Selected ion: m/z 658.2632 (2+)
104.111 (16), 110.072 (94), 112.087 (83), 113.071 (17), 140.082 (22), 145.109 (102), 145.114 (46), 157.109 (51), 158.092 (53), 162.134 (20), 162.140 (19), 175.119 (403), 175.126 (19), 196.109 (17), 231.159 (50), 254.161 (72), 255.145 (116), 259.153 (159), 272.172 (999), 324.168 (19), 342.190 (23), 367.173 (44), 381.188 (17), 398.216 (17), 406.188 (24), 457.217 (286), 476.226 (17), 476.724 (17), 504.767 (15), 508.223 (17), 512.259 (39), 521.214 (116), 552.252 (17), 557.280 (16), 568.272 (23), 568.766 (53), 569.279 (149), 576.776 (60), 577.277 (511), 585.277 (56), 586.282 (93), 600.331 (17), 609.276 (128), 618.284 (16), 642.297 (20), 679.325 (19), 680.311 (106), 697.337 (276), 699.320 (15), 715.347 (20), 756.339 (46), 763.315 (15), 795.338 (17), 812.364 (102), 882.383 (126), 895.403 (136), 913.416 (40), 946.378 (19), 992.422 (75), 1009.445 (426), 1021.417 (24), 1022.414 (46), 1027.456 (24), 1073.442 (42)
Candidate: [+144.1021]-NM[+15.9949]DQGGGGS[+79.9663]PR
How sure: near certain
Modifications: an iTRAQ 4-plex tag on the N-terminus, oxidation on M2 and phosphorylation on S9
Molecular formula: C44[13C]3H79N17[15N]O22PS
Monoisotopic mass: 1314.5146 Da
Intensity explained: 60%
Source protein: Ubiquitin carboxyl-terminal hydrolase 24 (Usp24, B1AY13)
Position in protein: 1932-1942
Measured neutral mass: 1314.512 Da
Stretches of unproven order: Q4-G6, G7-S9
Interpreted peaks: 112.087 (imm. R-NH3) | 145.109 (tag ion) | 157.109 (y(1)-H2O) | 158.092 (y(1)-NH3) | 175.119 (y(1)) | 231.159 (a(1)) | 254.161 (y(2)-H2O) | 255.145 (y(2)-NH3) | 259.153 (b(1)) | 272.172 (y(2)) | 342.190 (b(2)-CH4SO) | 398.216 (y(4)-H3PO4) | 406.188 (b(2)) | 457.217 (b(3)-CH4SO) | 512.259 (y(6)-H3PO4) | 521.214 (b(3)) | 569.279 (y(7)-H3PO4) | 585.277 (b(4)-CH4SO) | 609.276 (parent-H3PO4++) | 642.297 (b(5)-CH4SO) | 697.337 (y(8)-H3PO4) | 699.320 (b(6)-CH4SO) | 756.339 (b(7)-CH4SO) | 763.315 (b(6)) | 812.364 (y(9)-H3PO4) | 946.378 (b(9)-H3PO4)

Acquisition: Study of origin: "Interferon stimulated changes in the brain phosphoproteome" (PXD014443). Organism of origin: Mus musculus. Sample conditions: material: primary astrocytes; extract: singly phosphorylated peptides; fraction: 2. The protease used was trypsin. The data come from Q Exactive.